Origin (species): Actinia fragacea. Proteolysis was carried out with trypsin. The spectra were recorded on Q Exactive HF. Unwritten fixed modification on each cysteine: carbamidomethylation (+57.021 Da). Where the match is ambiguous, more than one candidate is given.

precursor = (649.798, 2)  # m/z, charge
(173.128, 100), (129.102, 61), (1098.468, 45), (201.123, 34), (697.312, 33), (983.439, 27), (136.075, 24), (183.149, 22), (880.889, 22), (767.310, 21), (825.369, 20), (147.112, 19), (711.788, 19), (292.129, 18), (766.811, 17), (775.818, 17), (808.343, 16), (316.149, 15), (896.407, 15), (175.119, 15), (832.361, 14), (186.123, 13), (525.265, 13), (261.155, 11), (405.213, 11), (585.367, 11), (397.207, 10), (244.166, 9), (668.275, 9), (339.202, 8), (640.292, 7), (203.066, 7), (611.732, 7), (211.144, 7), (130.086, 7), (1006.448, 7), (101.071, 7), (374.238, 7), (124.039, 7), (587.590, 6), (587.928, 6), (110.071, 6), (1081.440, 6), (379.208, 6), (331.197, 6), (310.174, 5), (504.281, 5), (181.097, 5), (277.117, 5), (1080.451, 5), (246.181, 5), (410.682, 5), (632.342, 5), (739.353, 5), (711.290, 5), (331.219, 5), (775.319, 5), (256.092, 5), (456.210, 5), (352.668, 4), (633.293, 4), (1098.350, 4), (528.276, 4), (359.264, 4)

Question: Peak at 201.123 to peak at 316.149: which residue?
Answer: That is a gap of 115.026, so it matches aspartate (D) (residue mass 115.027).

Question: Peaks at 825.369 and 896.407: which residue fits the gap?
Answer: Difference 71.038, in line with alanine (A) (residue mass 71.037).

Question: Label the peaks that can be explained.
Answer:
173.13	a2
129.10	y1-H2O
1098.47	y10
201.12	b2
697.31	y6
983.44	y9
136.08	Imm-Y
825.37	y7
147.11	y1
808.34	y7-NH3
316.15	b3
896.41	y8
525.27	y4
397.21	y3
640.29	y5
203.07	int(DS)
130.09	y1-NH3
101.07	Imm-Q
1081.44	y10-NH3
310.17	y2
1080.45	y10-H2O
456.21	b5-H2O

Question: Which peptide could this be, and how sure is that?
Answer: SLDSAQGDQSYK
Posterior probability: 99%
Not ruled out: none

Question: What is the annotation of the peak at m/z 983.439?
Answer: The ion at m/z 983.439 is y9, corresponding to the last 9 residues (SAQGDQSYK), charge 1+.